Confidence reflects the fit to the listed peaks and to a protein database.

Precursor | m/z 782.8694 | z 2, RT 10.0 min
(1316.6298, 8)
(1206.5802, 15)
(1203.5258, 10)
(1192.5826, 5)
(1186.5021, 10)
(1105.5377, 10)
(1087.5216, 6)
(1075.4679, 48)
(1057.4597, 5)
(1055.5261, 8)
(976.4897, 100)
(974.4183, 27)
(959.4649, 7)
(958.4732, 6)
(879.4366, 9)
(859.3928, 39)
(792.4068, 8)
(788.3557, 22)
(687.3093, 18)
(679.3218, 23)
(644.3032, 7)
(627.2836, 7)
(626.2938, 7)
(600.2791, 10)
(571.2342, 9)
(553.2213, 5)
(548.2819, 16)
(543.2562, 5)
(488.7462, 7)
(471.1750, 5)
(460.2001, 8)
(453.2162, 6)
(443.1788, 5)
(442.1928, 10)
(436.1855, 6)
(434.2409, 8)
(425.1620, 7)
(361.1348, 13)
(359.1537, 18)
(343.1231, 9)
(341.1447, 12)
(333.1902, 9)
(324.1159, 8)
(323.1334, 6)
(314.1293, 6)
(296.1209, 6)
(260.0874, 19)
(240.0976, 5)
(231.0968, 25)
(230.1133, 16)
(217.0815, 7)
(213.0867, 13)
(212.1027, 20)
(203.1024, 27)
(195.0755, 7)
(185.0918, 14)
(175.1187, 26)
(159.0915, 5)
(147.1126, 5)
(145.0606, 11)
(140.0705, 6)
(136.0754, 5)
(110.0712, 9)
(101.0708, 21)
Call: TEQTEPSIMNTWK (99%)
Modifications: none | Calculated monoisotopic mass: 1563.7239 Da | Explained intensity: 54% | Precursor neutral mass: 1563.724 Da | Stretches of unproven order: T1-E2
Annotated peaks: 101.0708 imm Q; 147.1126 y1; 159.0915 imm W; 185.0918 int(PS); 203.1024 a2; 212.1027 int(QT-H2O); 213.0867 b2-H2O; 230.1133 int(QT); 231.0968 b2; 333.1902 y2; 341.1447 b3-H2O; 359.1537 b3; 434.2409 y3; 442.1928 b4-H2O; 443.1788 b4-NH3; 460.2001 b4; 488.7462 y8²⁺; 543.2562 int(PSIMN); 548.2819 y4; 571.2342 b5-H2O; 644.3032 int(PSIMNT); 679.3218 y5; 792.4068 y6; 879.4366 y7; 958.4732 y8-H2O; 959.4649 y8-NH3; 976.4897 y8; 1087.5216 y9-H2O; 1105.5377 y9; 1206.5802 y10; 1316.6298 y11-H2O

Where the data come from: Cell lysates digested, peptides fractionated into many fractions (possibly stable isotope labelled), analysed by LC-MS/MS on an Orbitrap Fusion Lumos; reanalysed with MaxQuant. Digestion: trypsin. Data were collected on Orbitrap Fusion Lumos.